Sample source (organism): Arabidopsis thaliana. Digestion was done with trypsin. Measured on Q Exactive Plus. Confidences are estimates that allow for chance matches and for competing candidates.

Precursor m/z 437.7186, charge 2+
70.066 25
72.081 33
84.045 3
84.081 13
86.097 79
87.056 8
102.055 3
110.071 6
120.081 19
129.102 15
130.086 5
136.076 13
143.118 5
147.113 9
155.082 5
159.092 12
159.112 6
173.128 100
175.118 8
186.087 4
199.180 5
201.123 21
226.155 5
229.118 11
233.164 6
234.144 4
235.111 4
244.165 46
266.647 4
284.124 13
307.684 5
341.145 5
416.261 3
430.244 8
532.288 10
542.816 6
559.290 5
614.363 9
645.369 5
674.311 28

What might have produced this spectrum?
SLDEWPK
Reliability: secure, 99%

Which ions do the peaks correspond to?
y1 +K	147.113
y2 +P	244.165
y3 +W	430.244
y4 +E	559.290
y5 +D	674.311
b2 +SL	201.123
y1-H2O	129.102
y1-NH3	130.086
y2-H2O	226.155
a2	173.128
LD internal	229.118
P immonium	70.066
E-H2O immonium	84.045
K-NH3 immonium	84.081
L/I immonium	86.097
E immonium	102.055
W immonium	159.092